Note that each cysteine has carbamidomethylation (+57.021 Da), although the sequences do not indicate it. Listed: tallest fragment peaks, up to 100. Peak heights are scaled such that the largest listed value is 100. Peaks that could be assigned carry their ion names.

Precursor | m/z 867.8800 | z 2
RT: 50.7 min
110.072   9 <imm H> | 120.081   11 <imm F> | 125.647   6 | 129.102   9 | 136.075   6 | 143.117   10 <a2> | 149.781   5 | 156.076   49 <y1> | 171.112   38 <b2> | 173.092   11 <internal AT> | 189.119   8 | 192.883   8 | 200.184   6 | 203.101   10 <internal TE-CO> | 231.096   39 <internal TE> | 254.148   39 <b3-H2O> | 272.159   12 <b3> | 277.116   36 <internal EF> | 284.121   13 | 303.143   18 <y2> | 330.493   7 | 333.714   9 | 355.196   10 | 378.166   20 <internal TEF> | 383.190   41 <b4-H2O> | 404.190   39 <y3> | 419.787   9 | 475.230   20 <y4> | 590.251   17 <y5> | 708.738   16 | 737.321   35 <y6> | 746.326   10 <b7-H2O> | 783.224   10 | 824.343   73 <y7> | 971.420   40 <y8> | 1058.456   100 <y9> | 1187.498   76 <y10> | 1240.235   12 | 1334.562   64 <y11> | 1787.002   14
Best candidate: VATEFESFSFDATFH
Certainty: 0.90
Modified residues: none
Chemical formula: C81H107N17O26
Theoretical neutral mass: 1733.7573 Da
Error: -6.8 ppm
Cleavages seen: 13 of 14
Taxon: Homo sapiens
Observed mass: 1733.745 Da
Stretches of unproven order: V1-A2

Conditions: The origin of the sample is Homo sapiens. Method used for fragmentation: HCD.